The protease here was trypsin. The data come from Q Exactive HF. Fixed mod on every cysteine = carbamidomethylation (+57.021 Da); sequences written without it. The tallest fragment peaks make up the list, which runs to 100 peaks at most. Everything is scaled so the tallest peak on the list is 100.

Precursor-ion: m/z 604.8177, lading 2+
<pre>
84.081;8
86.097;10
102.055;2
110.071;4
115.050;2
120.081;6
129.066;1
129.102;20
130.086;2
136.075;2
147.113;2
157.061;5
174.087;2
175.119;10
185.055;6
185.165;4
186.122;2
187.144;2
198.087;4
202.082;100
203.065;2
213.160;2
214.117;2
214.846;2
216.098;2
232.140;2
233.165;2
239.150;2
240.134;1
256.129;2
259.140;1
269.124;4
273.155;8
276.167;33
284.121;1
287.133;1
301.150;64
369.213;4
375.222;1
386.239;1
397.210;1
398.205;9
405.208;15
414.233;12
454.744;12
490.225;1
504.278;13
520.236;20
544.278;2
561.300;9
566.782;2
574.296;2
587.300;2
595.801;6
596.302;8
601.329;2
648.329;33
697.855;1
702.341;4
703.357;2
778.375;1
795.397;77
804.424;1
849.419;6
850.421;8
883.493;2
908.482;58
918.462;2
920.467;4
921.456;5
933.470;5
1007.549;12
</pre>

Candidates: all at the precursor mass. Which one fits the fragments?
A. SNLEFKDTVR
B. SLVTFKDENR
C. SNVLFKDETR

C: SNVLFKDETR. Series b and y, matched ions: 5 for A, 3 for B and 17 for C.

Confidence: confident
Peak identities: 202.082 b(2), 795.397 y(6), 301.150 b(3), 908.482 y(7), 276.167 y(2), 648.329 y(5), 520.236 y(4), 405.208 y(3), 504.278 y(8)^2, 414.233 b(4), 1007.549 y(8), 454.744 y(7)^2, 175.119 y(1), 86.097 imm L/I, 561.300 b(5), 398.205 y(6)^2, 596.302 prec-17^2, 84.081 imm K-17, 273.155 a(3), 120.081 imm F, 185.055 b(2)-17, 933.470 b(8), 185.165 int VL-28, 544.278 b(5)-17, 174.087 a(2), 213.160 int VL, 186.122 int NV-28, 214.117 int NV, 102.055 imm E, 804.424 b(7), 386.239 a(4), 778.375 y(6)-17, 259.140 y(2)-17, 284.121 b(3)-17, 397.210 b(4)-17
Likely also present: AGSAAFQENVGR, charge 2, m/z 603.80; its peaks: 129.066 b(2), 216.098 b(3), 232.140 y(2), 287.133 b(4), 574.296 y(5), 849.419 y(7)